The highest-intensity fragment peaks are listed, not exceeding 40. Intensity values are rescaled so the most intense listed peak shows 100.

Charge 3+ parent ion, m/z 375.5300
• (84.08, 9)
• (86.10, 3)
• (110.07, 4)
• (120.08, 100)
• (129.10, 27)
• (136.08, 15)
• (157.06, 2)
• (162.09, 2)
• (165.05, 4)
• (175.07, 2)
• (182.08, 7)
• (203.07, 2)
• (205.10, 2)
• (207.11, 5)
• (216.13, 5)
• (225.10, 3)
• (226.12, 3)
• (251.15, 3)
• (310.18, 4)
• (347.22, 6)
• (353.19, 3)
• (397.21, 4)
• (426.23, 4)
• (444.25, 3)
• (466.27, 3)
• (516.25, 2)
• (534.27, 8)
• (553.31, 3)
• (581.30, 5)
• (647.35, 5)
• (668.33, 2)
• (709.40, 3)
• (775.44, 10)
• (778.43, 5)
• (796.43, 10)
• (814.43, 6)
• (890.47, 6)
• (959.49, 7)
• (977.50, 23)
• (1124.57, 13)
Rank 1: FSDKLHSKY
P(correct): 0.99
PTMs: none | Formula: C52H77N13O15 | Calculated monoisotopic mass: 1123.5662 Da | Matched intensity: 75% | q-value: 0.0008 | Species: Homo sapiens | Measured neutral mass: 1123.568 Da
Fragment ions: 120.08 (immonium F), 977.50 (y(8)), 136.08 (immonium Y), 1124.57 (prec), 775.44 (y(6)), 84.08 (immonium K-NH3), 534.27 (y(4)), 182.08 (y(1)), 959.49 (y(8)-H2O), 890.47 (y(7)), 216.13 (int SK), 647.35 (y(5)), 207.11 (a(2)), 397.21 (y(3)), 310.18 (y(2)), 110.07 (immonium H), 251.15 (int LH), 86.10 (immonium L/I), 444.25 (int SDKL), 225.10 (int HS), 466.27 (int KLHS), 353.19 (int HSK), 203.07 (int SD), 175.07 (int SD-CO), 516.25 (y(4)-H2O)

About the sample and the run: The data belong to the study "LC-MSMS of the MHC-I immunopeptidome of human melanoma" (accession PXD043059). The sample was sourced from Homo sapiens. Recorded for this sample: extract: MHC class I immunoprecipitated peptides. No protease was added before measurement. These spectra were measured on orbitrap.